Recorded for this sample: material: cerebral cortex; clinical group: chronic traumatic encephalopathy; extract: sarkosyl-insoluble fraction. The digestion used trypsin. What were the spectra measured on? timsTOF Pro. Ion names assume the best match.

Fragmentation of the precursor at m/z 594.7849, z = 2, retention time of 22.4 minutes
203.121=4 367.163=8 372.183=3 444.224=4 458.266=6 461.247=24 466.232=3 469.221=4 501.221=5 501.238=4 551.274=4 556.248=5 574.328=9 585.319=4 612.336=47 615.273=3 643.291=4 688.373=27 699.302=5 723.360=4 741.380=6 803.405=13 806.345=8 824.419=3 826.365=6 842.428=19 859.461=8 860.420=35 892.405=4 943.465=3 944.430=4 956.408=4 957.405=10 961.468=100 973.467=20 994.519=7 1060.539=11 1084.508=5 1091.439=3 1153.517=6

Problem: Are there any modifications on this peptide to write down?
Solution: No modifications to list.

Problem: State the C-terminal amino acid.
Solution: K, that is, lysine.

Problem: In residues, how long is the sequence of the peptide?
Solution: It contains 11 residues.

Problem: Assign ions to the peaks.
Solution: {"internal-PGPD": 367.163, "y4": 458.266, "internal-PGPDV": 466.232, "y10++": 551.274, "y6": 612.336, "y7": 741.380, "y8-H2O": 824.419, "y8": 842.428, "y9": 973.467, "y10-NH3": 1084.508}

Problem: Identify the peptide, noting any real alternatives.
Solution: SQMTEPGPDVK
Certainty: near certain, 99%

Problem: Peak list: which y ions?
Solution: y4, y6, y7, y8, y9 and y10.

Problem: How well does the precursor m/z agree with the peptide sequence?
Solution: m/z (calc) = 594.7819; error = +5.1 ppm.

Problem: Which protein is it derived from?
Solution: Protein IMPACT (IMPACT, Q9P2X3), residues 117 to 127.